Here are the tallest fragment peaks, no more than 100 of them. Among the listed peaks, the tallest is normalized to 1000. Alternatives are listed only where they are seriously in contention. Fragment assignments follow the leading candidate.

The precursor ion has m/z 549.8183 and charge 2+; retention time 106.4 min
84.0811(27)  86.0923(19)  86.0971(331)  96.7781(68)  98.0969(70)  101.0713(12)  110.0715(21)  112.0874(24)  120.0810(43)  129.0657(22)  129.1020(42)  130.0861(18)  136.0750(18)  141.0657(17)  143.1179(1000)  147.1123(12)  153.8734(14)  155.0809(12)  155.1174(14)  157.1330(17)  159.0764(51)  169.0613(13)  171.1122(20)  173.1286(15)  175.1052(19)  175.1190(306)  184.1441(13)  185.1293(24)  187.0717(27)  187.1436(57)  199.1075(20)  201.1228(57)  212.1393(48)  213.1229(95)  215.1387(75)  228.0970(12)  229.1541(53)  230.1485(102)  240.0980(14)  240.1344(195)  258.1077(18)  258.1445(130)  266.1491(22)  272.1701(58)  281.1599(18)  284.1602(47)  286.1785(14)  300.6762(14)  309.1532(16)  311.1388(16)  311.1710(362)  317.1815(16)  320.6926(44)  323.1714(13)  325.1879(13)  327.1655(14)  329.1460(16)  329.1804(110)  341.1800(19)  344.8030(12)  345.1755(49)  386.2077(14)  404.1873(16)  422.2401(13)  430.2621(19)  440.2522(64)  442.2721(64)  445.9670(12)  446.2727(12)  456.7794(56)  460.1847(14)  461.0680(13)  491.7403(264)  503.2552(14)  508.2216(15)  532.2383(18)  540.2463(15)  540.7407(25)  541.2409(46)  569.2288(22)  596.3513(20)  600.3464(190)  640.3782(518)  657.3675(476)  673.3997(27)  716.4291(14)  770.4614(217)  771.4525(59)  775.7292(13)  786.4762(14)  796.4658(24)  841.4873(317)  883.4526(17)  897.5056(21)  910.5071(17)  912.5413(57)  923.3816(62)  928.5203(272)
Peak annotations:
y1 +R: 175.1190
y4 +GLT: 446.2727
y6 +PG: 600.3464
y6++: 300.6762
y7 +G: 657.3675
y9 +AL: 841.4873
y10 +S: 928.5203
b1 +[+57.0215]-I: 171.1122
b2 +S: 258.1445
b3 +A: 329.1804
y10-H2O: 910.5071
b2-H2O: 240.1344
b3-H2O: 311.1710
a1: 143.1179
a2: 230.1485
SA-H2O internal: 141.0657
GP internal: 155.0809
AL-CO internal: 157.1330
SA internal: 159.0764
AL internal: 185.1293
LT-CO internal: 187.1436
LT internal: 215.1387
LGPG internal: 325.1879
L/I immonium: 86.0971
R-NH3 immonium: 112.0874
Leading candidate: [+57.0215]-ISALGPGGLTR, toss-up; or [+57.0215]-LSALGPGGLTR, toss-up
Mass alone cannot separate the I and L versions.

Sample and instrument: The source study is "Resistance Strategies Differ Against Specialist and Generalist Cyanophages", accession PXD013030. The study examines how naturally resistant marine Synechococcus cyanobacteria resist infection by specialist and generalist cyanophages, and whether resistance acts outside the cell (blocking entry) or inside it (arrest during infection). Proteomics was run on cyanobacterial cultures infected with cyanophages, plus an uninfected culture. Experimental condition: organism: Synechococcus; treatment: cyanophage infection. Proteolysis: trypsin. Fragmentation was carried out by HCD, with Q Exactive as the instrument.